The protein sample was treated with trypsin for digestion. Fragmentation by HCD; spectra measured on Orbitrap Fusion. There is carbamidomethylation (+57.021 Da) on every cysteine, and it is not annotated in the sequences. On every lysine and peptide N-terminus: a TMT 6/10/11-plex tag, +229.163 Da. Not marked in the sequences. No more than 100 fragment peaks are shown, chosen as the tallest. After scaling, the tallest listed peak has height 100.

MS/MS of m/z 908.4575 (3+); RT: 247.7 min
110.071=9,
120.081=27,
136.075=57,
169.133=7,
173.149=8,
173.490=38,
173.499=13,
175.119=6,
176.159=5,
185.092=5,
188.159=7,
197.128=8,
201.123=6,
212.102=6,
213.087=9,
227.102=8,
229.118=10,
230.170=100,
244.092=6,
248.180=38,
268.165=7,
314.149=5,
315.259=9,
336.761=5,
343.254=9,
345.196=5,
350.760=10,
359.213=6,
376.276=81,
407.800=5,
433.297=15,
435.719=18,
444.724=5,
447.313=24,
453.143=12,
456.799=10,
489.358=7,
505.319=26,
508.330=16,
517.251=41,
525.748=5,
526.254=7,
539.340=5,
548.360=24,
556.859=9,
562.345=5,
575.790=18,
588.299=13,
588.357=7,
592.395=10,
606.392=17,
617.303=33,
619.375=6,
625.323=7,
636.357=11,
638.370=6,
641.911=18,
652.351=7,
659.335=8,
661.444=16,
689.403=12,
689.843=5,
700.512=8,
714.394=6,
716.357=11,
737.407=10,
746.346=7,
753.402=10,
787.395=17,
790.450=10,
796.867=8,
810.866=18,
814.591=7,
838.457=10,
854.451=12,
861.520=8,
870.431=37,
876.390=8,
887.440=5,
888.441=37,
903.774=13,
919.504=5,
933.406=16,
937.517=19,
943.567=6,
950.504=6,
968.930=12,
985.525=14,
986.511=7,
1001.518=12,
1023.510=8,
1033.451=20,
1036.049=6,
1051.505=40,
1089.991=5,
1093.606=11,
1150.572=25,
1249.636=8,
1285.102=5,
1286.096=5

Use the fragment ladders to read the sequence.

The precursor ion (m/z 908.4575, charge 3+) has a neutral mass of 2722.351 Da.

From a start of water plus a proton (19.018), the y ions read from the C-terminal end:
y1 376.276: +357.258 = K(+229.16)
y2 505.319: +129.043 = E
y3 652.351: +147.032 = M(+15.99)
y4 753.402: +101.051 = T
y5 854.451: +101.049 = T
y6 1001.518: +147.067 = F
Beyond the last y ion, up to the whole peptide (MH+): 1721.84 = a gap (residues unknown)

Here is the b series, read from the N-terminus and starting from a proton (1.007):
b 588.299: +587.292 = a gap (residues unknown)
b 659.335: +71.036 = A
b 716.357: +57.022 = G
b 787.395: +71.038 = A
b 888.441: +101.046 = T
b 1051.505: +163.064 = Y
b 1150.572: +99.067 = V
b 1249.636: +99.064 = V

From b 1249.636, y 1001.518 and the neutral mass: 473.21 = a gap (residues unknown)

From these steps alone: [587.292]AGATYVV[473.21]FTTM[+15.9949]EK.

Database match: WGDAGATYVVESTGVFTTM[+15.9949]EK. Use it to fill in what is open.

587.292 = [+229.1629]-WGD (calculated 587.291)
473.21 = ESTGV (calculated 473.212)
Calculated mass 2722.357 Da; observed 2722.351 Da.

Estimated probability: 99%
Matched peaks: 376.276 y1, 505.319 y2, 652.351 y3, 753.402 y4, 854.451 y5, 1001.518 y6, 588.299 b3, 659.335 b4, 716.357 b5, 787.395 b6, 888.441 b7, 1051.505 b8, 1150.572 b9, 1249.636 b10, 588.357 y3-CH4SO, 689.403 y4-CH4SO, 790.450 y5-CH4SO, 937.517 y6-CH4SO, 1093.606 y8-CH4SO, 870.431 b7-H2O, 1023.510 a8, 244.092 internal GDA, 120.081 imm F, 136.075 imm Y, 230.170 whole tag